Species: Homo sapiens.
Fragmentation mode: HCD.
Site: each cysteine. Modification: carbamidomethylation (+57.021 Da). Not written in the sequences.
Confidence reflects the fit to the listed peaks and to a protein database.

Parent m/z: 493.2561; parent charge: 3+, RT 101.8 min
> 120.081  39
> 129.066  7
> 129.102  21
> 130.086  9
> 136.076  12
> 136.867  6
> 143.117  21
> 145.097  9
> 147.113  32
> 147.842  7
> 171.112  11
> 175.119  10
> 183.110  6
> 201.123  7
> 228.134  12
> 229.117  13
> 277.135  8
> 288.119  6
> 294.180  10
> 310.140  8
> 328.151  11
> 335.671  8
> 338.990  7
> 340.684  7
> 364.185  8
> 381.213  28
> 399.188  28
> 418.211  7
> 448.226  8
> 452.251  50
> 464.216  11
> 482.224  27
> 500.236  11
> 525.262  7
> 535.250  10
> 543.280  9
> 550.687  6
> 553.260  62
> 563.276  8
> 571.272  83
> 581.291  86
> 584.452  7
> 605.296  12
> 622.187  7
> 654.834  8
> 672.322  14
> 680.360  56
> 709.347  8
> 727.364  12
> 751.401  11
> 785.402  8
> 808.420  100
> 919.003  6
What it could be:
  PTEATAVGAVEASFK 0.99
Chemical formula: C65H104N16O23; Error: +0.3 ppm; Matched intensity: 79%; Species: Homo sapiens; Measured neutral mass: 1476.746 Da; Residues whose order the peaks leave open: P1-E3
Peak identities:
- y1, 147.113
- y2, 294.180
- y3, 381.213
- y4, 452.251
- y5, 581.291
- y6, 680.360
- y6++, 340.684
- y7, 751.401
- y8, 808.420
- b3, 328.151
- b4, 399.188
- b5, 500.236
- b6, 571.272
- b8, 727.364
- y1-H2O, 129.102
- y1-NH3, 130.086
- y3-NH3, 364.185
- y5-H2O, 563.276
- b3-H2O, 310.140
- b5-H2O, 482.224
- b6-H2O, 553.260
- b8-H2O, 709.347
- a2, 171.112
- a6, 543.280
- int. GA, 129.066
- int. VE-CO, 201.123
- int. AVG, 228.134
- int. VE, 229.117
- int. EAS, 288.119
- F immonium, 120.081